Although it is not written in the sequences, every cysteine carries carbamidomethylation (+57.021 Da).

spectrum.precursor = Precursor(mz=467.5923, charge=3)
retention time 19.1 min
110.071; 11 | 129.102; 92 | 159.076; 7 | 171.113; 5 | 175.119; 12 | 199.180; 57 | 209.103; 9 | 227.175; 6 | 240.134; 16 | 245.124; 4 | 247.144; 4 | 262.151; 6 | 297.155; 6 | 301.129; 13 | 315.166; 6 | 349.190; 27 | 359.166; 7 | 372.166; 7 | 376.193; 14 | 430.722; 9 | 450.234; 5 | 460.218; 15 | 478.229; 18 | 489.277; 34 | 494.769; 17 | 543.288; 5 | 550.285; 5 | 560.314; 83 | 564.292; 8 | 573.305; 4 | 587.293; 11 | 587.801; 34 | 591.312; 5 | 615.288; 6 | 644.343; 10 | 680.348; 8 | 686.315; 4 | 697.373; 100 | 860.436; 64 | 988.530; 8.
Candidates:
- IIGEKYHALNSR	0.99
PTMs: none
Formula: C62H101N19O18
Monoisotopic mass: 1399.7572 Da
Mass error: -1.5 ppm
Backbone bonds with an ion: 10 of 11
Annotation: y1 = 175.119; y2 = 262.151; y3 = 376.193; y4 = 489.277; y5 = 560.314; y6 = 697.373; y6^2+ = 349.190; y7 = 860.436; y7^2+ = 430.722; y8 = 988.530; y8^2+ = 494.769; y10^2+ = 587.801; y11^2+ = 644.343; b2 = 227.175; y2-NH3 = 245.124; y3-NH3 = 359.166; y5-NH3 = 543.288; y6-NH3 = 680.348; y9-H2O^2+ = 550.285; a2 = 199.180; int(IG) = 171.113; int(HA) = 209.103; int(GEK-H2O) = 297.155; int(YH) = 301.129; int(GEK) = 315.166; int(YHA) = 372.166; int(GEKY) = 478.229; H immonium = 110.071

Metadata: The sample: run type: standard. Precursors were fragmented using HCD. The peptides are synthetic standards.